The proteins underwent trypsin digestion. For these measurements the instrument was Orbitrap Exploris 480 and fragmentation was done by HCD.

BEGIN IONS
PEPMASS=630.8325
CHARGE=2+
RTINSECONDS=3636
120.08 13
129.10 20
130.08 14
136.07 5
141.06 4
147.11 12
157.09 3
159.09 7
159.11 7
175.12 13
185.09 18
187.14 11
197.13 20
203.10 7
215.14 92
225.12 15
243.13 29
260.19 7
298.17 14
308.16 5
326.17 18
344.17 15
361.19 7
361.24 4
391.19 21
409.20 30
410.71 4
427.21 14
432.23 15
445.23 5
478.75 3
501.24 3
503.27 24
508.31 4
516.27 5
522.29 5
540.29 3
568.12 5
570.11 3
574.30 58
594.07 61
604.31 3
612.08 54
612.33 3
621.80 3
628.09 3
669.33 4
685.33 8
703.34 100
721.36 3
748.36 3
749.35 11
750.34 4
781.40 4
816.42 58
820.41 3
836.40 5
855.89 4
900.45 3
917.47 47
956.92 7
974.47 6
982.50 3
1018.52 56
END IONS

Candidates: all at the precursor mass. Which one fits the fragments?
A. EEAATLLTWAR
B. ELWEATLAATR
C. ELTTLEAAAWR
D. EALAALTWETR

C. Ion matches (b and y): 2 for A, 3 for B, 10 for C and 1 for D.

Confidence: near certain
Assignments:
175.12	y1
432.23	y3
503.27	y4
574.30	y5
703.34	y6
816.42	y7
917.47	y8
1018.52	y9
243.13	b2
344.17	b3
445.23	b4
685.33	y6-H2O
900.45	y8-NH3
225.12	b2-H2O
326.17	b3-H2O
427.21	b4-H2O
540.29	b5-H2O
215.14	a2
185.09	int TT-H2O
203.10	int TT
159.09	imm. W